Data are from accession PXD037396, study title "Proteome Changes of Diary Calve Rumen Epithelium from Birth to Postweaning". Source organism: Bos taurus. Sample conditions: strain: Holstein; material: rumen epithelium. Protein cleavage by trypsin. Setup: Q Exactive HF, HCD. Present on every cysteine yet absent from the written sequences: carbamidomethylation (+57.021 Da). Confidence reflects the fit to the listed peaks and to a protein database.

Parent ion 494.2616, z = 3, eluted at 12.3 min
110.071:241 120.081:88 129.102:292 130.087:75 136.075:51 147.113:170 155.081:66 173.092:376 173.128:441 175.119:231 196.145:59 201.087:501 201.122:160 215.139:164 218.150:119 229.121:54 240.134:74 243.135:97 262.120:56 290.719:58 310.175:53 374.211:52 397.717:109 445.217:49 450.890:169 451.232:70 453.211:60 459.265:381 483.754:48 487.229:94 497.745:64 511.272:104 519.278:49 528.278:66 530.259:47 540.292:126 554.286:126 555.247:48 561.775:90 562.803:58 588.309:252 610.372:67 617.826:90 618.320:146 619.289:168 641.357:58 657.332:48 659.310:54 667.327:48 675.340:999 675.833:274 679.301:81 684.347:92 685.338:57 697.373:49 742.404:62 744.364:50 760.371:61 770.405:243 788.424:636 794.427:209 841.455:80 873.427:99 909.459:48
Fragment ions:
y3 +QNL 374.211
y4 +H 511.272
y11²⁺ 684.347
b9²⁺ 554.286
b10²⁺ +Q 618.320
b11²⁺ +N 675.340
y2-NH3 229.121
y11-NH3²⁺ 675.833
H immonium 110.071
Top hit: IKRPIDCSHQNL (prob. 0.60)
Neutral mass: 1479.763 Da